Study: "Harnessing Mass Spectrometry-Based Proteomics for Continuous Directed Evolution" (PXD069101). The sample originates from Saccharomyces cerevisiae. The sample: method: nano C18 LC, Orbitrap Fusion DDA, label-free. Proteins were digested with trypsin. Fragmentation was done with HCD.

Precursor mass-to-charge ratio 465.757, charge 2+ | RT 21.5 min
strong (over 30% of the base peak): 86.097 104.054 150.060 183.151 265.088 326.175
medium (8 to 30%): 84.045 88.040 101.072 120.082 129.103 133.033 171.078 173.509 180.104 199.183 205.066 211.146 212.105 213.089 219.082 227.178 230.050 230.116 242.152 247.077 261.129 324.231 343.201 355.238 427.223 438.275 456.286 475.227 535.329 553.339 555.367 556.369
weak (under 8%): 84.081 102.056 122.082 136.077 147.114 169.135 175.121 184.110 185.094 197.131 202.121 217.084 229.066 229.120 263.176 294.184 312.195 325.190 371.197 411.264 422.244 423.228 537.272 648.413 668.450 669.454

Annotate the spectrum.
150.06 y1 +M
265.09 y2 +D
475.23 y4 +PI
227.18 b2 +LL
355.24 b3 +Q
456.29 b4 +T
553.34 b5 +P
247.08 y2-H2O
438.28 b4-H2O
535.33 b5-H2O
648.41 b6-H2O
199.18 a2
183.15 int. PI-CO
202.12 int. QT-CO
211.15 int. PI
212.11 int. QT-H2O
229.12 int. ID
230.12 int. QT
242.15 int. LQ
294.18 int. TPI-H2O
312.20 int. TPI
325.19 int. LQT-H2O
326.18 int. PID
343.20 int. LQT
427.22 int. TPID
84.05 imm. Q-NH3
86.10 imm. L/I
88.04 imm. D
101.07 imm. Q
104.05 imm. M

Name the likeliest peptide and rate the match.
LLQTPIDM
Confidence in the match: 99%

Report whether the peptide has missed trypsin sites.
No, none.